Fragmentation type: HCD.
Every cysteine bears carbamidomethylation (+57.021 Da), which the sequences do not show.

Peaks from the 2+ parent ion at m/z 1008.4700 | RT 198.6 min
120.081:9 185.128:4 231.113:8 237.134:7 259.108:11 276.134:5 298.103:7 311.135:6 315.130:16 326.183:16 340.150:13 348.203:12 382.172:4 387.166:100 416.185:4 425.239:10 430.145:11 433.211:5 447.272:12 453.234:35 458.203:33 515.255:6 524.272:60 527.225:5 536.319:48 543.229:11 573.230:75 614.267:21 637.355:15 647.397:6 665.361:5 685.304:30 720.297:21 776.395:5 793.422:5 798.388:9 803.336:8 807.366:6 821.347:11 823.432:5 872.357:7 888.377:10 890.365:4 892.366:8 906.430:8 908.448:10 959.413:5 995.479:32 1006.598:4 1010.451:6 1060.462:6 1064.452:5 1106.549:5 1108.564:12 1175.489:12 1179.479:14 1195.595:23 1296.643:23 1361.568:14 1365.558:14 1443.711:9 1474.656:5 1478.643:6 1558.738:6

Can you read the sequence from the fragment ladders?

The neutral mass of the precursor (m/z 1008.4700, 2+) is 2014.925 Da.

The y series goes from the C-terminus, and its starting value is water plus a proton (19.018):
y 326.183: +307.165 = an unassigned stretch
y 536.319: +210.136 = a gap that fits L/I + P (order open)
y 665.361: +129.042 = E
y 793.422: +128.061 = Q
y 908.448: +115.026 = D
y 995.479: +87.031 = S
y 1108.564: +113.085 = L/I
y 1195.595: +87.031 = S
y 1296.643: +101.048 = T
y 1443.711: +147.068 = F
y 1558.738: +115.027 = D
Last y ion to whole peptide (MH+): 457.19 = an unassigned stretch

b ladder from the N-terminus, baseline proton = 1.007:
b2 259.108: +258.101 = perhaps E + E
b3 387.166: +128.058 = Q
b4 458.203: +71.037 = A
b5 573.230: +115.027 = D
b6 720.297: +147.067 = F
b7 821.347: +101.050 = T

What the steps support is <258.101>QADFTSLSDQE<210.136><307.165>; they leave the rest open. Read L as L or I.

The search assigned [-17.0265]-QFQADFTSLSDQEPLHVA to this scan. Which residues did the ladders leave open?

258.101 Da is [-17.0265]-QF, whose residues add up to 258.100.
210.136 Da is PL, whose residues add up to 210.137.
307.165 Da is HVA, whose residues add up to 307.164.
Total: 2014.927 Da calculated, 2014.925 Da from the precursor.

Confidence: near certain
Assigned peaks:
326.183 → y3
536.319 → y5
665.361 → y6
793.422 → y7
908.448 → y8
995.479 → y9
1108.564 → y10
1195.595 → y11
1296.643 → y12
1443.711 → y13
1558.738 → y14
259.108 → b2
387.166 → b3
458.203 → b4
573.230 → b5
720.297 → b6
821.347 → b7
776.395 → y7-NH3
803.336 → b7-H2O
890.365 → b8-H2O
231.113 → a2
237.134 → internal HV
276.134 → internal FQ
315.130 → internal QAD
348.203 → internal PLH
447.272 → internal PLHV
120.081 → immonium F